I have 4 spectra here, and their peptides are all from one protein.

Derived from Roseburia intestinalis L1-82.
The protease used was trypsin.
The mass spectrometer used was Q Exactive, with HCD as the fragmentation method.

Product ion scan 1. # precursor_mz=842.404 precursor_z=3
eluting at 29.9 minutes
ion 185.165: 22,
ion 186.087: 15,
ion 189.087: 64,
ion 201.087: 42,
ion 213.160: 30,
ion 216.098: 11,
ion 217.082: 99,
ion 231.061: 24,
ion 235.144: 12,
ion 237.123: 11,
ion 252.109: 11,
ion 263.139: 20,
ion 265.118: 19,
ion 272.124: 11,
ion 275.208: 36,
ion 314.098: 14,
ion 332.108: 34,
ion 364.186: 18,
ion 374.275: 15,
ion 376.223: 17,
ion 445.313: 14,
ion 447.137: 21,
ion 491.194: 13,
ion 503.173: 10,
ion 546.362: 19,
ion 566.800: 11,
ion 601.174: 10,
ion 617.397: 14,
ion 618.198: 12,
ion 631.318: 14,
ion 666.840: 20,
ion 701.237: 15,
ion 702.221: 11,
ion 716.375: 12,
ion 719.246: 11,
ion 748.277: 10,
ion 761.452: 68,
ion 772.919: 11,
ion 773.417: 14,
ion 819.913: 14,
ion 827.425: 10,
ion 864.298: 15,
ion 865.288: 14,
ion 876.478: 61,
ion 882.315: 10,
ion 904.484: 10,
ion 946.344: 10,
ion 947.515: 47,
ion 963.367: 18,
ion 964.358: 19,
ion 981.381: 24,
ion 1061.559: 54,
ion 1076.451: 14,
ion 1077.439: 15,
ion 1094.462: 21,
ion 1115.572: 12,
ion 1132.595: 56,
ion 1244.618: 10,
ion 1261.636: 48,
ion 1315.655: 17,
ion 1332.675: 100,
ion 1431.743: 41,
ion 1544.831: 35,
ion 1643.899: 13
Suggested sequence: TDDDGNTYVLVAEANADGSATAVKK
Probability: 0.99
Close rivals: n/a
Annotated peaks:
ion 185.165: 22 (int(VL-CO)),
ion 186.087: 15 (int(AN)),
ion 189.087: 64 (a2),
ion 201.087: 42 (int(AE)),
ion 213.160: 30 (int(VL)),
ion 216.098: 11 (int(NT)),
ion 217.082: 99 (b2),
ion 231.061: 24 (int(DD)),
ion 235.144: 12 (int(YV-CO)),
ion 237.123: 11 (int(TY-CO)),
ion 252.109: 11 (unassigned),
ion 263.139: 20 (int(YV)),
ion 265.118: 19 (int(TY)),
ion 272.124: 11 (int(AEA)),
ion 275.208: 36 (y2),
ion 314.098: 14 (b3-H2O),
ion 332.108: 34 (b3),
ion 364.186: 18 (int(TYV)),
ion 374.275: 15 (y3),
ion 376.223: 17 (int(YVL)),
ion 445.313: 14 (y4),
ion 447.137: 21 (b4),
ion 491.194: 13 (unassigned),
ion 503.173: 10 (unassigned),
ion 546.362: 19 (y5),
ion 566.800: 11 (y12++),
ion 601.174: 10 (b6-NH3),
ion 617.397: 14 (y6),
ion 618.198: 12 (b6),
ion 631.318: 14 (y13++),
ion 666.840: 20 (y14++),
ion 701.237: 15 (b7-H2O),
ion 702.221: 11 (b7-NH3),
ion 716.375: 12 (y15++),
ion 719.246: 11 (b7),
ion 748.277: 10 (unassigned),
ion 761.452: 68 (y8),
ion 772.919: 11 (y16++),
ion 773.417: 14 (y16++ isotope),
ion 819.913: 14 (unassigned),
ion 827.425: 10 (unassigned),
ion 864.298: 15 (b8-H2O),
ion 865.288: 14 (b8-NH3),
ion 876.478: 61 (y9),
ion 882.315: 10 (b8),
ion 904.484: 10 (unassigned),
ion 946.344: 10 (unassigned),
ion 947.515: 47 (y10),
ion 963.367: 18 (b9-H2O),
ion 964.358: 19 (b9-NH3),
ion 981.381: 24 (b9),
ion 1061.559: 54 (y11),
ion 1076.451: 14 (b10-H2O),
ion 1077.439: 15 (b10-NH3),
ion 1094.462: 21 (b10),
ion 1115.572: 12 (y12-NH3),
ion 1132.595: 56 (y12),
ion 1244.618: 10 (y13-NH3),
ion 1261.636: 48 (y13),
ion 1315.655: 17 (y14-NH3),
ion 1332.675: 100 (y14),
ion 1431.743: 41 (y15),
ion 1544.831: 35 (y16),
ion 1643.899: 13 (y17)

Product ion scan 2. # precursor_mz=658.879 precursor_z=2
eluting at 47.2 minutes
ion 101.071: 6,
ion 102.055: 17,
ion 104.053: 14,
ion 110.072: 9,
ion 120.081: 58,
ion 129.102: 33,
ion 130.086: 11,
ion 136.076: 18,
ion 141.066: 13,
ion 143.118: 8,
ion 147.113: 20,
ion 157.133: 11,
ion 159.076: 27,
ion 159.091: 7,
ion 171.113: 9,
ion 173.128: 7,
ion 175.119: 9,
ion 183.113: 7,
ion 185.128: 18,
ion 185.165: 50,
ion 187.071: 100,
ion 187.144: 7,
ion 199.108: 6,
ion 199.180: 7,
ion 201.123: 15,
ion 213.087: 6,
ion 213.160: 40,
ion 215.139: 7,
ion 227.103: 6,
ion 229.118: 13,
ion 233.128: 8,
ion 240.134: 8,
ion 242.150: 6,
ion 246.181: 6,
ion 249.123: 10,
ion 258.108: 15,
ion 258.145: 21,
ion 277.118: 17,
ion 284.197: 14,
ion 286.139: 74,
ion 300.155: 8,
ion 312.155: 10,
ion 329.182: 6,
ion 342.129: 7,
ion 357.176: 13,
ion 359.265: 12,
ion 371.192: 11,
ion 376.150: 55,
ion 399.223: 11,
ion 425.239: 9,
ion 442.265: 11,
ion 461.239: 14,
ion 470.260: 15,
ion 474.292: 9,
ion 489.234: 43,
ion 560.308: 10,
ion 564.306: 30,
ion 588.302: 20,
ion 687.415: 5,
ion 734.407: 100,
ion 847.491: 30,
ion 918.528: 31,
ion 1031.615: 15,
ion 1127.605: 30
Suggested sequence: GEVLAIPYDLVK
Probability: 0.99
Close rivals: n/a
Annotated peaks:
ion 101.071: 6 (unassigned),
ion 102.055: 17 (imm(E)),
ion 104.053: 14 (unassigned),
ion 110.072: 9 (unassigned),
ion 120.081: 58 (unassigned),
ion 129.102: 33 (y1-H2O),
ion 130.086: 11 (y1-NH3),
ion 136.076: 18 (imm(Y)),
ion 141.066: 13 (unassigned),
ion 143.118: 8 (unassigned),
ion 147.113: 20 (y1),
ion 157.133: 11 (int(LA-CO)),
ion 159.076: 27 (a2),
ion 159.091: 7 (unassigned),
ion 171.113: 9 (unassigned),
ion 173.128: 7 (unassigned),
ion 175.119: 9 (unassigned),
ion 183.113: 7 (unassigned),
ion 185.128: 18 (int(LA)),
ion 185.165: 50 (int(VL-CO)),
ion 187.071: 100 (b2),
ion 187.144: 7 (unassigned),
ion 199.108: 6 (unassigned),
ion 199.180: 7 (unassigned),
ion 201.123: 15 (int(EV-CO)),
ion 213.087: 6 (unassigned),
ion 213.160: 40 (int(VL)),
ion 215.139: 7 (unassigned),
ion 227.103: 6 (unassigned),
ion 229.118: 13 (int(EV)),
ion 233.128: 8 (unassigned),
ion 240.134: 8 (unassigned),
ion 242.150: 6 (unassigned),
ion 246.181: 6 (y2),
ion 249.123: 10 (unassigned),
ion 258.108: 15 (unassigned),
ion 258.145: 21 (a3),
ion 277.118: 17 (unassigned),
ion 284.197: 14 (int(VLA)),
ion 286.139: 74 (b3),
ion 300.155: 8 (unassigned),
ion 312.155: 10 (unassigned),
ion 329.182: 6 (unassigned),
ion 342.129: 7 (unassigned),
ion 357.176: 13 (unassigned),
ion 359.265: 12 (y3),
ion 371.192: 11 (unassigned),
ion 376.150: 55 (int(PYD)),
ion 399.223: 11 (b4),
ion 425.239: 9 (unassigned),
ion 442.265: 11 (a5),
ion 461.239: 14 (unassigned),
ion 470.260: 15 (b5),
ion 474.292: 9 (y4),
ion 489.234: 43 (int(IPYD)),
ion 560.308: 10 (unassigned),
ion 564.306: 30 (unassigned),
ion 588.302: 20 (int(PYDLV)),
ion 687.415: 5 (unassigned),
ion 734.407: 100 (y6),
ion 847.491: 30 (y7),
ion 918.528: 31 (y8),
ion 1031.615: 15 (y9),
ion 1127.605: 30 (unassigned)

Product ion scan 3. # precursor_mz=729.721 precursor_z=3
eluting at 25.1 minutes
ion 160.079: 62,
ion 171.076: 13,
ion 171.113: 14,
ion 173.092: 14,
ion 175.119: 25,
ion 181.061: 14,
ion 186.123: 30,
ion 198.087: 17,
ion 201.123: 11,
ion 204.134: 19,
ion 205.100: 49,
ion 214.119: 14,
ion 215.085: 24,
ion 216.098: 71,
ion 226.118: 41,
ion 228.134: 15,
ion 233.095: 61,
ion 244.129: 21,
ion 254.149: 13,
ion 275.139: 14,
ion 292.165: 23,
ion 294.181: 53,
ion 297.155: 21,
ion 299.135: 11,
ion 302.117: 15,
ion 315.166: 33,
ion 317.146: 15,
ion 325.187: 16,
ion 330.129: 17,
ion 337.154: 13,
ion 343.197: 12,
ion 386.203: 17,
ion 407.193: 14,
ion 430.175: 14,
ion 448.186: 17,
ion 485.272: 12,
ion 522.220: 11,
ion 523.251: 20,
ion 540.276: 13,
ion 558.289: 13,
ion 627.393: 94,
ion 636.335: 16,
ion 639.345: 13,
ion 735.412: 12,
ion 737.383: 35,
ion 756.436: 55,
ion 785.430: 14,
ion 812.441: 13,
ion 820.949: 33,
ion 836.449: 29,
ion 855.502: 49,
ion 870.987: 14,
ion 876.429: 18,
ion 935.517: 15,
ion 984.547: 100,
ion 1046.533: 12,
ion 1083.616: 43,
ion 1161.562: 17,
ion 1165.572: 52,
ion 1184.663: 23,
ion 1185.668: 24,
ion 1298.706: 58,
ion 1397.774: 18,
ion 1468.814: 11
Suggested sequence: MTSQVATAVNTVEVEPVQKR
Probability: 0.99
Close rivals: n/a
Annotated peaks:
ion 160.079: 62 (unassigned),
ion 171.076: 13 (unassigned),
ion 171.113: 14 (int(VA)),
ion 173.092: 14 (int(AT)),
ion 175.119: 25 (y1),
ion 181.061: 14 (unassigned),
ion 186.123: 30 (int(VN-CO)),
ion 198.087: 17 (int(SQ-H2O)),
ion 201.123: 11 (int(TV)),
ion 204.134: 19 (unassigned),
ion 205.100: 49 (a2),
ion 214.119: 14 (int(VN)),
ion 215.085: 24 (b2-H2O),
ion 216.098: 71 (int(SQ)),
ion 226.118: 41 (int(ATA-H2O)),
ion 228.134: 15 (int(QV)),
ion 233.095: 61 (b2),
ion 244.129: 21 (int(ATA)),
ion 254.149: 13 (unassigned),
ion 275.139: 14 (unassigned),
ion 292.165: 23 (unassigned),
ion 294.181: 53 (unassigned),
ion 297.155: 21 (int(SQV-H2O)),
ion 299.135: 11 (int(TSQ-H2O)),
ion 302.117: 15 (b3-H2O),
ion 315.166: 33 (int(SQV)),
ion 317.146: 15 (int(TSQ)),
ion 325.187: 16 (int(PVQ)),
ion 330.129: 17 (unassigned),
ion 337.154: 13 (unassigned),
ion 343.197: 12 (int(VATA)),
ion 386.203: 17 (int(SQVA)),
ion 407.193: 14 (unassigned),
ion 430.175: 14 (b4-H2O),
ion 448.186: 17 (b4),
ion 485.272: 12 (unassigned),
ion 522.220: 11 (unassigned),
ion 523.251: 20 (unassigned),
ion 540.276: 13 (unassigned),
ion 558.289: 13 (unassigned),
ion 627.393: 94 (y5),
ion 636.335: 16 (unassigned),
ion 639.345: 13 (unassigned),
ion 735.412: 12 (unassigned),
ion 737.383: 35 (unassigned),
ion 756.436: 55 (y6),
ion 785.430: 14 (y14++),
ion 812.441: 13 (y15-NH3++),
ion 820.949: 33 (y15++),
ion 836.449: 29 (unassigned),
ion 855.502: 49 (y7),
ion 870.987: 14 (unassigned),
ion 876.429: 18 (unassigned),
ion 935.517: 15 (unassigned),
ion 984.547: 100 (y8),
ion 1046.533: 12 (unassigned),
ion 1083.616: 43 (y9),
ion 1161.562: 17 (unassigned),
ion 1165.572: 52 (unassigned),
ion 1184.663: 23 (y10),
ion 1185.668: 24 (y10 isotope),
ion 1298.706: 58 (y11),
ion 1397.774: 18 (y12),
ion 1468.814: 11 (y13)
Another precursor seems to contribute: YKDDVVTINDFK (2+), giving 292.17: b2 | 294.18: y2 | 407.19: b3 | 522.22: b4 | 523.25: y4 | 636.34: y5 | 737.38: y6 | 836.45: y7 | 935.52: y8 | 1165.57: y10

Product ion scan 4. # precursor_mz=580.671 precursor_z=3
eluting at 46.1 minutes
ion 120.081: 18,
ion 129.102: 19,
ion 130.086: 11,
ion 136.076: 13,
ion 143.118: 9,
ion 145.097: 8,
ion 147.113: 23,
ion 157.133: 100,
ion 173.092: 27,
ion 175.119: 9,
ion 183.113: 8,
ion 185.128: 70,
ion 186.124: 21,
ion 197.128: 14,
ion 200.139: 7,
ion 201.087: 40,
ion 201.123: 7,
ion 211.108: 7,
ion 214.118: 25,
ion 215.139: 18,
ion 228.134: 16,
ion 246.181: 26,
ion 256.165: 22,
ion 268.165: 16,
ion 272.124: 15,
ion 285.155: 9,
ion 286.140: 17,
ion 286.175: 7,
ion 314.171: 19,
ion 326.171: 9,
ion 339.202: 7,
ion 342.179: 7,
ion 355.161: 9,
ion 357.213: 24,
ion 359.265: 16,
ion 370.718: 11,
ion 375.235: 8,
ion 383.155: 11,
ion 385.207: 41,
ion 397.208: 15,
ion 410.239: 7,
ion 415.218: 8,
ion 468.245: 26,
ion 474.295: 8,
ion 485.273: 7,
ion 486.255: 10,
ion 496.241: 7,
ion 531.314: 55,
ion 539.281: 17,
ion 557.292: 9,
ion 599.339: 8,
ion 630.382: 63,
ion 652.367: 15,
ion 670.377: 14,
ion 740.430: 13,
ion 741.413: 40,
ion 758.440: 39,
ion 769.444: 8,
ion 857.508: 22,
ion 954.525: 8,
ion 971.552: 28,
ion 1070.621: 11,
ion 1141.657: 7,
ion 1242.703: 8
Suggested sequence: ALAEITAVNVQVGDIVK
Probability: 0.99
Close rivals: n/a
Annotated peaks:
ion 120.081: 18 (unassigned),
ion 129.102: 19 (y1-H2O),
ion 130.086: 11 (y1-NH3),
ion 136.076: 13 (unassigned),
ion 143.118: 9 (unassigned),
ion 145.097: 8 (int(TA-CO)),
ion 147.113: 23 (y1),
ion 157.133: 100 (a2),
ion 173.092: 27 (int(TA)),
ion 175.119: 9 (unassigned),
ion 183.113: 8 (unassigned),
ion 185.128: 70 (b2),
ion 186.124: 21 (int(VN-CO)),
ion 197.128: 14 (int(IT-H2O)),
ion 200.139: 7 (int(VQ-CO)),
ion 201.087: 40 (int(AE)),
ion 201.123: 7 (unassigned),
ion 211.108: 7 (unassigned),
ion 214.118: 25 (int(VN)),
ion 215.139: 18 (int(IT)),
ion 228.134: 16 (int(VQ)),
ion 246.181: 26 (y2),
ion 256.165: 22 (b3),
ion 268.165: 16 (int(ITA-H2O)),
ion 272.124: 15 (int(VGD)),
ion 285.155: 9 (int(AVN)),
ion 286.140: 17 (int(GDI)),
ion 286.175: 7 (int(ITA)),
ion 314.171: 19 (int(LAE)),
ion 326.171: 9 (unassigned),
ion 339.202: 7 (unassigned),
ion 342.179: 7 (int(NVQ)),
ion 355.161: 9 (unassigned),
ion 357.213: 24 (a4),
ion 359.265: 16 (y3),
ion 370.718: 11 (y7-H2O++),
ion 375.235: 8 (unassigned),
ion 383.155: 11 (unassigned),
ion 385.207: 41 (b4),
ion 397.208: 15 (unassigned),
ion 410.239: 7 (unassigned),
ion 415.218: 8 (int(AEIT)),
ion 468.245: 26 (unassigned),
ion 474.295: 8 (y4),
ion 485.273: 7 (unassigned),
ion 486.255: 10 (unassigned),
ion 496.241: 7 (unassigned),
ion 531.314: 55 (y5),
ion 539.281: 17 (unassigned),
ion 557.292: 9 (unassigned),
ion 599.339: 8 (b6),
ion 630.382: 63 (y6),
ion 652.367: 15 (b7-H2O),
ion 670.377: 14 (b7),
ion 740.430: 13 (y7-H2O),
ion 741.413: 40 (y7-NH3),
ion 758.440: 39 (y7),
ion 769.444: 8 (b8),
ion 857.508: 22 (y8),
ion 954.525: 8 (y9-NH3),
ion 971.552: 28 (y9),
ion 1070.621: 11 (y10),
ion 1141.657: 7 (y11),
ion 1242.703: 8 (y12)

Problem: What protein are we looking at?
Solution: Efflux system component YknX (yknX_2, C7GAC9).

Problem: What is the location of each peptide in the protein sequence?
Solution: MTSQVATAVNTVEVEPVQKR (36-55), ALAEITAVNVQVGDIVK (79-95), GEVLAIPYDLVK (363-374), TDDDGNTYVLVAEANADGSATAVKK (375-399).

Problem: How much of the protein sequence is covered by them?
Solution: Of 472 residues, they cover 74 (16%).